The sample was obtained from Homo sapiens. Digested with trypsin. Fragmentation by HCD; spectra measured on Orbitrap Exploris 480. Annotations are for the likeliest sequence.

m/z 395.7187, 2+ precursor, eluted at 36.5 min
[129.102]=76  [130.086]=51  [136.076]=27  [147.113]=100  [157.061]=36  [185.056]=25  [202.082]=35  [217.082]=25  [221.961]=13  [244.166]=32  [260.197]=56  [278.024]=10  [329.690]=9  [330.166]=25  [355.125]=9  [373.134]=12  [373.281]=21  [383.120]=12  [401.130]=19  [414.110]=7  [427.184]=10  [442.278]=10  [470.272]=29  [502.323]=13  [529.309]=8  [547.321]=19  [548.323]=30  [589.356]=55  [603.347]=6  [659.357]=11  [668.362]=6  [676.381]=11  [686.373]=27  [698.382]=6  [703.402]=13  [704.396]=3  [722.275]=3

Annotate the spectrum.
ion	m/z
y1+	147.113
y2+	260.197
y3+	373.281
y4+	502.323
y5+	589.356
y6+	703.402
b2+	202.082
y1-H2O+	129.102
y1-NH3+	130.086
y6-NH3+	686.373
b2-NH3+	185.056
b4-NH3+	401.130
internal SE	217.082
internal SEI	330.166

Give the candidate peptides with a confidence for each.
SNSEILK
Match confidence: 99%

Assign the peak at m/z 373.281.
mz=373.281; ion=y3+; description=the last 3 residues (ILK), charge 1+